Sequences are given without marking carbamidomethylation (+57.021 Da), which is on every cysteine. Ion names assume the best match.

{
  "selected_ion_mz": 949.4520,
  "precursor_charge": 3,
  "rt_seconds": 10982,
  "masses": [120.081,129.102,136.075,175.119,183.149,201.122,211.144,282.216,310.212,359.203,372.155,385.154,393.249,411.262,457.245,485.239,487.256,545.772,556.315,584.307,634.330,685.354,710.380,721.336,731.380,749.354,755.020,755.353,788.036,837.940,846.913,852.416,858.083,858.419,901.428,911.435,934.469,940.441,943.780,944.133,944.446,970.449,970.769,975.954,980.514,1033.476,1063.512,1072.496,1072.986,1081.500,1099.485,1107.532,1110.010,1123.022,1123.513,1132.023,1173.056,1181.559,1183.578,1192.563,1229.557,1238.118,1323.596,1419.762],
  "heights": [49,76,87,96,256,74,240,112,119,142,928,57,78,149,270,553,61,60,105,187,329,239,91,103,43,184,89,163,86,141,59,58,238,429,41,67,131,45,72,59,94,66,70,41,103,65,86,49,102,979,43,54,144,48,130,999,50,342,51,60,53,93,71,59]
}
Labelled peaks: y1 +R (175.119), y3 +PS (359.203), y4 +Q (487.256), y5 +F (634.330), y6 +D (749.354), y8 +GK (934.469), y9 +E (1063.512), y10 +E (1192.563), y11 +M (1323.596), y14²⁺ +RNV (846.913), y15²⁺ +E (911.435), y16²⁺ +E (975.954), y18²⁺ +PN (1081.500), y19²⁺ +T (1132.023), y20²⁺ +V (1181.559), y22³⁺ +PL (858.083), b3 +[Gln->pyro-Glu]-QYP (372.155), b4 +L (485.239), b5 +V (584.307), b6 +T (685.354), y18-H2O²⁺ (1072.496), y18-NH3²⁺ (1072.986), y19-H2O²⁺ (1123.022), y19-NH3²⁺ (1123.513), y20-NH3²⁺ (1173.056), a4 (457.245), a5 (556.315), prec-NH3³⁺ (943.780), internal PL-CO (183.149), internal VT (201.122), internal PL (211.144), internal PLV (310.212), internal PLVT (411.262), imm F (120.081), imm Y (136.075), y22³⁺+i (858.419)
Suggested sequence: [Gln->pyro-Glu]-QYPLVTPNEERNVMEEGKDFQPSR
Estimated probability: 0.99
Formula: C123H188N34O42S | Calculated monoisotopic mass: 2845.3341 Da | Precursor error: +0.0 ppm | Intensity explained: 78% | Backbone bonds with an ion: 17 of 23 | Taxon: Homo sapiens | Order not shown by the fragments: Q1-Y2, P7-N8, R11-V13, G17-K18, P22-S23

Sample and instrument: The sample was taken from Homo sapiens. Sample details: material: cell line; strain: OVCA433. The sample was digested using trypsin. The peptide ions were fragmented by HCD.